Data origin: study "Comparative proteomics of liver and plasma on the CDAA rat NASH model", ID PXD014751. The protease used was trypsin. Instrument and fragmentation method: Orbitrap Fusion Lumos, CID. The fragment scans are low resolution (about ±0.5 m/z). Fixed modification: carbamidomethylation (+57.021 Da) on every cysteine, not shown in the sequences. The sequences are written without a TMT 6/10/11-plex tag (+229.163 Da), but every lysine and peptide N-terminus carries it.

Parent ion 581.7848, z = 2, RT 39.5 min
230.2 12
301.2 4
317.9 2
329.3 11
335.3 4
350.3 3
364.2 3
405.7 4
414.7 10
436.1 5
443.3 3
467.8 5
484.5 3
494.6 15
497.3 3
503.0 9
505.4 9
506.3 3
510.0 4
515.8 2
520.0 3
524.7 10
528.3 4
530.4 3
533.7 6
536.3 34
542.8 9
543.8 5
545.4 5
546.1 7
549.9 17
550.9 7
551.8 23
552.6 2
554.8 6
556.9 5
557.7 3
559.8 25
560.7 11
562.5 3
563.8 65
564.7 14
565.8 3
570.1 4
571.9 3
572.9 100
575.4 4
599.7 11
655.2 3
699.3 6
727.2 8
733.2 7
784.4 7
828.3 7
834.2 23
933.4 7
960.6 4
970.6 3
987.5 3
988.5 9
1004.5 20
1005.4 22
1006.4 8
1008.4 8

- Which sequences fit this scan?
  {"VTCHTCR": "99%"}

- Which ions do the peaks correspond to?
  a1 at 301.2 | b1 at 329.3 | y2 at 335.3 | b5²⁺ at 414.7 | y3 at 436.1 | precursor-H2O²⁺ at 572.9 | a4 at 699.3 | b4 at 727.2 | y5 at 733.2 | b5 at 828.3 | y6 at 834.2 | b6 at 988.5

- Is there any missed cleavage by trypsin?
  None present.

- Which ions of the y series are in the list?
  y2, y3, y5 and y6.

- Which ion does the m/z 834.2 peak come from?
  The signal at m/z 834.2 is annotated y6: the last 6 residues (TCHTCR), charge 1+.

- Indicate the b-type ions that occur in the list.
  b1, b4, b5 and b6.